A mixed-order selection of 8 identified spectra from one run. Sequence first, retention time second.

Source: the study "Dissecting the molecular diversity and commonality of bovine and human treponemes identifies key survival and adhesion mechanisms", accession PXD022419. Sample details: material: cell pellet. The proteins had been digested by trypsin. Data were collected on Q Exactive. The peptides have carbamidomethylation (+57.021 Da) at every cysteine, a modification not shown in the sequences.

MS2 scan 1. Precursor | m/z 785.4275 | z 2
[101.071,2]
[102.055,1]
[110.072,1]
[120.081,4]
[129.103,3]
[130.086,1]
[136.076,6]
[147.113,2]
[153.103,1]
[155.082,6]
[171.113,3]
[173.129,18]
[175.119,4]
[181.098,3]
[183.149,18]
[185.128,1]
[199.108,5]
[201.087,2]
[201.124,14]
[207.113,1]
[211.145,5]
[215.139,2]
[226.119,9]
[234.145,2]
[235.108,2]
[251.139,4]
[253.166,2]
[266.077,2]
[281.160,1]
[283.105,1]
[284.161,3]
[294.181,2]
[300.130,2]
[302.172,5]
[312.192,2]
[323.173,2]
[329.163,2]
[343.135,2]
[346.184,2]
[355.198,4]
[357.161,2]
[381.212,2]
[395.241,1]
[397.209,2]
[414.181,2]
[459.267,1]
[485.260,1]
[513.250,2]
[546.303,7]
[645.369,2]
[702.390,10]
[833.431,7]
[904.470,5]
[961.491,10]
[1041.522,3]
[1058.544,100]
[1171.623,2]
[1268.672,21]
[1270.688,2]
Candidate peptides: {"SLTPIPGAMGVSIGNR": "confident, 99%"}
Peak annotations:
  155.08 internal PG
  171.11 internal IG
  173.13 a2
  175.12 y1
  181.10 internal TP-18
  183.15 internal PI-28
  199.11 internal TP
  201.12 b2
  211.15 internal PI
  215.14 internal LT
  226.12 internal PGA
  284.16 b3-18
  294.18 internal LTP-18
  302.17 b3
  312.19 internal LTP
  346.18 y3
  357.16 internal PGAM
  381.21 b4-18
  414.18 internal PGAMG
  459.27 y4
  513.25 internal PGAMGV
  546.30 y5
  645.37 y6
  702.39 y7
  833.43 y8
  904.47 y9
  961.49 y10
  1041.52 y11-17
  1058.54 y11
  1171.62 y12
  1268.67 y13
RT: 55.0 min

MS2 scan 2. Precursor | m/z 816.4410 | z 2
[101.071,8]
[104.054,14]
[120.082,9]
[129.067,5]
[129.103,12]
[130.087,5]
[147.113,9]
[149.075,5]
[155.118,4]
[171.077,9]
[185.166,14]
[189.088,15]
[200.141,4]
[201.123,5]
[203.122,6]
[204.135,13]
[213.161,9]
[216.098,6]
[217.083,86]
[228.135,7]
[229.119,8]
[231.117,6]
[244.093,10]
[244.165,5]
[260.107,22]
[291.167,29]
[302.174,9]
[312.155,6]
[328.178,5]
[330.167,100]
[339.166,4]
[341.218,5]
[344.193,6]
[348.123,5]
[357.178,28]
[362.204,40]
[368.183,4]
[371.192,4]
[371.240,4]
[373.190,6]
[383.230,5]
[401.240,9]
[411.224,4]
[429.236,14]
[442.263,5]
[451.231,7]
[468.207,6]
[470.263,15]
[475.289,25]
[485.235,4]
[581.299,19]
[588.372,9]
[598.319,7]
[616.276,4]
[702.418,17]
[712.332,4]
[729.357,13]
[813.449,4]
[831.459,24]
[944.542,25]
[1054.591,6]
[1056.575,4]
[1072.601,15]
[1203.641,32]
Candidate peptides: {"TDLVMQIENLIASGK": "confident, 99%"}
Peak annotations:
  101.07 imm. Q
  104.05 imm. M
  129.10 y1-18
  130.09 y1-17
  147.11 y1
  185.17 internal LV-28
  189.09 a2
  200.14 internal NL-28
  201.12 internal DL-28
  203.12 internal VM-28
  204.14 y2
  213.16 internal LV
  216.10 internal ASG
  217.08 b2
  228.14 internal NL
  229.12 internal DL
  231.12 internal VM
  244.09 internal EN
  260.11 internal MQ
  291.17 y3
  302.17 a3
  312.16 b3-18
  330.17 b3
  339.17 internal IEN-18
  341.22 internal NLI
  344.19 y4-18
  357.18 internal IEN
  362.20 y4
  371.19 internal QIE
  373.19 internal MQI
  401.24 a4
  411.22 b4-18
  429.24 b4
  470.26 internal IENL
  475.29 y5
  485.24 internal QIEN
  588.37 y6
  702.42 y7
  813.45 y8-18
  831.46 y8
  944.54 y9
  1054.59 y10-18
  1072.60 y10
  1203.64 y11
RT: 88.4 min

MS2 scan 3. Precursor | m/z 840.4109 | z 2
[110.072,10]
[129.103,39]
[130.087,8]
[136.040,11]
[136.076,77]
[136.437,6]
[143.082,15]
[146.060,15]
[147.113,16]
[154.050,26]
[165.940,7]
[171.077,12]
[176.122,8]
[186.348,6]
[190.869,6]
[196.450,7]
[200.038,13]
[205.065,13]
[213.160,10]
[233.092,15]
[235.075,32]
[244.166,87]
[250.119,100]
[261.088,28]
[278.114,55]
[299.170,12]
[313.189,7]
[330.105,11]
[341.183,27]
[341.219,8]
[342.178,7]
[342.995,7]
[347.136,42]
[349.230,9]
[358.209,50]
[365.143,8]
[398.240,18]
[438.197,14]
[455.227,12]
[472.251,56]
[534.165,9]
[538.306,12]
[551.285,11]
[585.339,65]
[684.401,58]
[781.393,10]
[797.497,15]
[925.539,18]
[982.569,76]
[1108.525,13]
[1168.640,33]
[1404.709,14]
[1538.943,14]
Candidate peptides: {"NYSM(ox)GEGGAIVINNPK": "confident, 99%"}
Peak annotations:
  129.10 y1-18
  130.09 y1-17
  136.08 imm. Y
  147.11 y1
  205.07 internal M(ox)G
  213.16 internal IV
  235.08 internal SM(ox)
  244.17 y2
  250.12 a2
  261.09 b2-17
  278.11 b2
  299.17 internal GGAI
  341.18 y3-17
  341.22 internal GAIV
  342.18 internal INN
  347.14 b3-18
  358.21 y3
  365.14 b3
  455.23 y4-17
  472.25 y4
  585.34 y5
  684.40 y6
  797.50 y7
  925.54 y9
  982.57 y10
  1168.64 y12
RT: 36.3 min

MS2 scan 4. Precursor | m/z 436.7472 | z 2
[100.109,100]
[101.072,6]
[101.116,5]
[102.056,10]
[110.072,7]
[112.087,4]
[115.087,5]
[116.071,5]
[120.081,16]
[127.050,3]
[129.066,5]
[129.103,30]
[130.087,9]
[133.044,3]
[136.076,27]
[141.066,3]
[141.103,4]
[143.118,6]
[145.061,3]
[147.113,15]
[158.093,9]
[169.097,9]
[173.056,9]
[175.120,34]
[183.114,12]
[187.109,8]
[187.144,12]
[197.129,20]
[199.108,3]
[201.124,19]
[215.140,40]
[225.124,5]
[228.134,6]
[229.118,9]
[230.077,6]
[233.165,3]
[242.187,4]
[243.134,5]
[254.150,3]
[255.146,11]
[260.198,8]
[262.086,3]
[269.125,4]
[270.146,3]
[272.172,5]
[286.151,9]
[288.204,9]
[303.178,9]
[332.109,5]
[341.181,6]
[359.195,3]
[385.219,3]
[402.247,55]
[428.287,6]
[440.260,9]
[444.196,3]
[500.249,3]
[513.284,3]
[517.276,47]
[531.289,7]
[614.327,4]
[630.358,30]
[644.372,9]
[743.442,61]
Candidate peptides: {"ELLDVQR": "confident, 99%"}
Peak annotations:
  101.07 imm. Q
  102.06 a1
  112.09 imm. R-17
  158.09 y1-17
  175.12 y1
  201.12 internal LD-28
  215.14 a2
  225.12 b2-18
  228.13 internal VQ
  229.12 internal LD
  243.13 b2
  286.15 y2-17
  303.18 y2
  385.22 y3-17
  402.25 y3
  500.25 y4-17
  517.28 y4
  630.36 y5
  743.44 y6
RT: 35.3 min

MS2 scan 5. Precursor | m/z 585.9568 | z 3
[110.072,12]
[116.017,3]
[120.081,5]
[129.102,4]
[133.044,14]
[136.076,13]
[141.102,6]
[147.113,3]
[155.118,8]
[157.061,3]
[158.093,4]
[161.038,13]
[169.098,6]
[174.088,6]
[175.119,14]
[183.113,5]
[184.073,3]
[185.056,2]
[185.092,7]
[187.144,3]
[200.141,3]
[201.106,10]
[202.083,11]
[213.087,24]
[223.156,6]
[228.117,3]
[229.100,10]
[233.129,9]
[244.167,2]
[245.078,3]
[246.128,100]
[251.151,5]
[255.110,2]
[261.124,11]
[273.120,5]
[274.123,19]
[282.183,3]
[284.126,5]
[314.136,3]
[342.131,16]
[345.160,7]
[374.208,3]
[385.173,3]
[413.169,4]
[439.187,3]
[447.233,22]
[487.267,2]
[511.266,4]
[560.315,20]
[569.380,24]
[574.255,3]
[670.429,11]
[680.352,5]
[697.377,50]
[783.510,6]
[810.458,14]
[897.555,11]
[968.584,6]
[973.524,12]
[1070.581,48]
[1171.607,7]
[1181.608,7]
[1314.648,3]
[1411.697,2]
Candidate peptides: {"CIAPDEPYIHIGNTR": "confident, 99%"}
Peak annotations:
  110.07 imm. H
  133.04 a1
  136.08 imm. Y
  141.10 internal AP-28
  158.09 y1-17
  169.10 internal AP
  175.12 y1
  185.09 internal PD-28
  213.09 internal PD
  223.16 internal IH-28
  233.13 internal PY-28
  245.08 internal DE
  246.13 a2
  251.15 internal IH
  261.12 internal PY
  274.12 b2
  282.18 internal IAP
  284.13 internal APD
  342.13 internal PDE
  345.16 b3
  374.21 internal PYI
  413.17 internal APDE
  439.19 internal PDEP
  447.23 y4
  487.27 y8(2+)
  511.27 internal PYIH
  560.32 y5
  680.35 y6-17
  697.38 y6
  810.46 y7
  973.52 y8
  1070.58 y9
  1181.61 y10-18
  1314.65 y11
  1411.70 y12
Further peaks fit a co-eluting peptide: NSANLTPAILR/2 at m/z 585.34, with b2 202.08, b3 273.12, y5 569.38, y6 670.43, y7 783.51, y8 897.56
RT: 44.0 min

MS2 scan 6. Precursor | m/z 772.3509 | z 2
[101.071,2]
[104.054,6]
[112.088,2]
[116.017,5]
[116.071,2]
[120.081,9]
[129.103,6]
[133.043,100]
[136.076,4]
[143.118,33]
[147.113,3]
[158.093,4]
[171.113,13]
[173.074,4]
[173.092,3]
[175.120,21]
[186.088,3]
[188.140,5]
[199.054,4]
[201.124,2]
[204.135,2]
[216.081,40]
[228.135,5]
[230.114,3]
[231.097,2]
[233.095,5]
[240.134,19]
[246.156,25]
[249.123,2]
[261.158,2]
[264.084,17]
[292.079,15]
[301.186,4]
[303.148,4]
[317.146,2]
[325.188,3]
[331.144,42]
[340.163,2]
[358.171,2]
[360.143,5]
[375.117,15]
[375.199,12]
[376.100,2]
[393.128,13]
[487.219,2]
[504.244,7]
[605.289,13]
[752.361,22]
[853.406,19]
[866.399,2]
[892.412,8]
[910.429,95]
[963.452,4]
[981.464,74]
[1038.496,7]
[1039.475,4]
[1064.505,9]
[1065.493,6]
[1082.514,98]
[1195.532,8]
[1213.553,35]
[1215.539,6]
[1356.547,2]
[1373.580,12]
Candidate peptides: {"GICMTAGTFTEEAR": "confident, 99%"}
Peak annotations:
  104.05 imm. M
  112.09 imm. R-17
  120.08 imm. F
  133.04 imm. C(cam)
  143.12 a2
  158.09 y1-17
  171.11 b2
  173.09 internal TA
  175.12 y1
  230.11 internal TAG
  231.10 internal TE
  233.10 internal MT
  246.16 y2
  249.12 internal TF
  264.08 internal CM-28
  292.08 internal CM
  303.15 a3
  331.14 b3
  358.17 y3-17
  360.14 internal TEE
  375.12 internal CMT-18
  375.20 y3
  393.13 internal CMT
  487.22 y4-17
  504.24 y4
  605.29 y5
  752.36 y6
  853.41 y7
  892.41 y8-18
  910.43 y8
  963.45 y9-18
  981.46 y9
  1064.51 y10-18
  1065.49 y10-17
  1082.51 y10
  1195.53 y11-18
  1213.55 y11
  1356.55 y12-17
  1373.58 y12
RT: 46.0 min

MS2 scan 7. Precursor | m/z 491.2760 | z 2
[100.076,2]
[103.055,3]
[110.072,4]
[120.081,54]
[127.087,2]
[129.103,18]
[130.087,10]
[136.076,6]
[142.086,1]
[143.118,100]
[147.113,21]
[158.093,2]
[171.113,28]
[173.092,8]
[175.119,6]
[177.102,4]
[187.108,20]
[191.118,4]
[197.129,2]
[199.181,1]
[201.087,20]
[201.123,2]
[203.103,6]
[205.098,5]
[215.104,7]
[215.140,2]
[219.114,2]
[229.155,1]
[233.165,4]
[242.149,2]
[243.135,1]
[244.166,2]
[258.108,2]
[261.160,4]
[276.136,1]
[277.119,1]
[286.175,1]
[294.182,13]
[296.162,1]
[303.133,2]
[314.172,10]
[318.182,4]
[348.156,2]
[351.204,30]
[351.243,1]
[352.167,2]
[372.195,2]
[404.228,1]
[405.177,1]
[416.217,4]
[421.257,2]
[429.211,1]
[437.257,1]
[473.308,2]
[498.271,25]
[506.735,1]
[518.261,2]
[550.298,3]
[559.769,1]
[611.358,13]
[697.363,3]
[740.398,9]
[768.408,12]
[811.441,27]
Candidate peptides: {"AVAELFGFK": "confident, 99%"}
Peak annotations:
  120.08 imm. F
  129.10 y1-18
  130.09 y1-17
  143.12 a2
  147.11 y1
  171.11 b2
  173.09 internal AE-28
  177.10 internal FG-28
  201.09 internal AE
  205.10 internal FG
  215.14 internal EL-28
  233.17 internal LF-28
  242.15 b3
  243.14 internal EL
  261.16 internal LF
  294.18 y2
  296.16 internal AEL-18
  314.17 internal AEL
  318.18 internal LFG
  351.20 y3
  352.17 internal FGF
  498.27 y4
  611.36 y5
  740.40 y6
  811.44 y7
Further peaks fit a co-eluting peptide: DVAFEVFR/2 at m/z 491.76, with y1 175.12, b2 215.10, y3 421.26, y4 550.30, y5 697.36, y6 768.41
RT: 57.8 min

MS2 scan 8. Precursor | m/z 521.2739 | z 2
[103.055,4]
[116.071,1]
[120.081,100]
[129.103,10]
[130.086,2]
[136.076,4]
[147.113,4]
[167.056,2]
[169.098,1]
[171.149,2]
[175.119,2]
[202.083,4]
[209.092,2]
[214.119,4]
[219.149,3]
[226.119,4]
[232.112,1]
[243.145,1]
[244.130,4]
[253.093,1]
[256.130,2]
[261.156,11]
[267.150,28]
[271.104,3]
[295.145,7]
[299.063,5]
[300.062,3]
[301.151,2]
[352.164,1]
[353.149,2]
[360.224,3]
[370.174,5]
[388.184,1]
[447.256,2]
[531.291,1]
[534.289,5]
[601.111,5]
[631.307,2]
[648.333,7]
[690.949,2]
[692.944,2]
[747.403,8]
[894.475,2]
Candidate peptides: {"FFVNSSVNK": "confident, 99%"}
Peak annotations:
  120.08 imm. F
  129.10 y1-18
  130.09 y1-17
  147.11 y1
  202.08 internal NS
  214.12 internal VN
  243.15 y2-18
  244.13 y2-17
  261.16 y2
  267.15 a2
  295.15 b2
  301.15 internal VNS
  360.22 y3
  388.18 internal VNSS
  447.26 y4
  534.29 y5
  631.31 y6-17
  648.33 y6
  747.40 y7
  894.48 y8
RT: 34.6 min